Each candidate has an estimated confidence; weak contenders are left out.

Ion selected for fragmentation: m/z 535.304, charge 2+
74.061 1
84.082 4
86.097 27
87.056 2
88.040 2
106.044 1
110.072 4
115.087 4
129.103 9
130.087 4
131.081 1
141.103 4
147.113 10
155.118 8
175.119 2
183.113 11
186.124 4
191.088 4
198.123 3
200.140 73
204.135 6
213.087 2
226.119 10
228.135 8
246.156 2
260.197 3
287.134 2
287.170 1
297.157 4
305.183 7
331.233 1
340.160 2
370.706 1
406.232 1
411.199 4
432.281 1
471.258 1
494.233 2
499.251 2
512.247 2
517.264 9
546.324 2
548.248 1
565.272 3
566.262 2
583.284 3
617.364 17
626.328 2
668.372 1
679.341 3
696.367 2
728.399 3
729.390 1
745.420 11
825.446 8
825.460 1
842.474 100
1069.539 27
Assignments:
147.113 y1 +K
260.197 y2 +L
331.233 y3 +A
432.281 y4 +T
546.324 y5 +N
617.364 y6 +A
745.420 y7 +Q
842.474 y8 +P
228.135 b2 +NI
129.103 y1-H2O
130.087 y1-NH3
728.399 y7-NH3
825.446 y8-NH3
87.056 a1
200.140 a2
198.123 internal-PQ-CO
226.119 internal-PQ
287.134 internal-ANT
297.157 internal-PQA
411.199 internal-PQAN
512.247 internal-PQANT
583.284 internal-PQANTA
74.061 imm. T
84.082 imm. K-NH3
86.097 imm. L/I
Best hit: NIPQANTALK
Confidence in the match: very strong, 99%
Alternatives: -
Modified residues: none | Chemical formula: C46H80N14O15 | Theoretical neutral mass: 1068.5928 Da | Matched intensity: 72% | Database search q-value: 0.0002 | Protein match: D-3-phosphoglycerate dehydrogenase (serA1, A0ABY3YXS1) | Position in protein: 117-126

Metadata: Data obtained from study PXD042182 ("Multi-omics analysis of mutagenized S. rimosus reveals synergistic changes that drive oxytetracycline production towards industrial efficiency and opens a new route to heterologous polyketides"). The sample under study is from Streptomyces rimosus subsp. rimosus. Proteolysis: trypsin. Which instrument? Q Exactive HF. Fragment peaks have been charge-reduced to 1+ wherever their charge could be determined.